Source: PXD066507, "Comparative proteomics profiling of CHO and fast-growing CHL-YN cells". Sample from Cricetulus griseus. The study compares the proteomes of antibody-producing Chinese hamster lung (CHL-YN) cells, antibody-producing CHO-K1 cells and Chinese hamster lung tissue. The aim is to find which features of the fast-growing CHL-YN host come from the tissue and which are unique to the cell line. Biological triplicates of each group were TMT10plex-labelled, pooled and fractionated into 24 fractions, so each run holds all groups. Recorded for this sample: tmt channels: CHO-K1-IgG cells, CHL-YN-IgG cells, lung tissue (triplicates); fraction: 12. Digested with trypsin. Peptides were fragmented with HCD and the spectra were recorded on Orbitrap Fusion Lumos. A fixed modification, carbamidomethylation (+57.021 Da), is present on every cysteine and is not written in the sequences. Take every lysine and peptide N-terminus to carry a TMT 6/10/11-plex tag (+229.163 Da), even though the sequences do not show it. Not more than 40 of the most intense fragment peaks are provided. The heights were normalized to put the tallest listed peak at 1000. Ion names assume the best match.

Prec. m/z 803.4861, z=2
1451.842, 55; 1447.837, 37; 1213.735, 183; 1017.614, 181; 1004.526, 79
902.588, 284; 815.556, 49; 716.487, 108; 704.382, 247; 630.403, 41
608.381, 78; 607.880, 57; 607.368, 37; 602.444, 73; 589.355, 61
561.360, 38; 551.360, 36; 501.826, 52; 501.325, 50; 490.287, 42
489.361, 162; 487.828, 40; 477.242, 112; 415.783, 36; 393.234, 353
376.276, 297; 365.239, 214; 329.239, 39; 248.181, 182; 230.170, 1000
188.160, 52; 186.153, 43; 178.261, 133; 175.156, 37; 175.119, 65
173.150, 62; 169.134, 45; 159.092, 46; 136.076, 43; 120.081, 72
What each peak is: 376.28 is y(1), 489.36 is y(2), 602.44 is y(3), 716.49 is y(4), 815.56 is y(5), 902.59 is y(6), 1017.61 is y(7), 1213.74 is y(9), 607.37 is y(9)++, 393.23 is b(1), 490.29 is b(2), 589.36 is b(3), 704.38 is b(4), 1004.53 is b(7), 365.24 is a(1), 561.36 is a(3), 136.08 is imm. Y, 230.17 is tag ion
Match: YPVN[+0.9840]SVNILK, 99%
Modified residues: deamidation on N4 | Calculated mass: 1604.9543 Da | Bond coverage: 9 of 9 | Neutral mass: 1604.958 Da | Stretches of unproven order: none